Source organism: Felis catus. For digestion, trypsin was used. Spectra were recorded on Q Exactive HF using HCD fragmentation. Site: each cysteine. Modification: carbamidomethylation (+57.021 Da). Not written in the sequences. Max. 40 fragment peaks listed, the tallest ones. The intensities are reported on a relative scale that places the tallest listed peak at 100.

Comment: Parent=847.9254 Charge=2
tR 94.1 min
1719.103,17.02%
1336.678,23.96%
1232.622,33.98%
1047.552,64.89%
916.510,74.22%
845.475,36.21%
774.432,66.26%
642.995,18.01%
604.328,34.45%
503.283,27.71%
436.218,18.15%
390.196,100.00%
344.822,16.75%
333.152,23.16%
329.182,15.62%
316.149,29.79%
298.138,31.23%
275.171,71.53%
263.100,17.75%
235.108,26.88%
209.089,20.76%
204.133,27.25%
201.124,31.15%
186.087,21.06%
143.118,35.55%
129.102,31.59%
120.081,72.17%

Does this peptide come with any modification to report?
No.

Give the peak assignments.
ion	m/z
y(2) +GK	204.133
y(3) +A	275.171
y(4) +D	390.196
y(5) +I	503.283
y(6) +T	604.328
y(8) +GL	774.432
y(9) +A	845.475
y(10) +A	916.510
y(11) +M	1047.552
y(13) +GQ	1232.622
b(2) +IS	201.124
b(3) +D	316.149
y(1)-H2O	129.102
b(3)-H2O	298.138
internal GQ	186.087
internal DF-CO	235.108
internal DF	263.100
Imm-F	120.081

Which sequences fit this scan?
ISDFGQMAAGLTIDAGK (confidence 99%)

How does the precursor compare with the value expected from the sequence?
The error is +1.0 ppm, given a calculated m/z of 847.9245.

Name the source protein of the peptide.
Microtubule-associated protein (MAP2, A0ABI7YUH5), residues 1224 to 1240.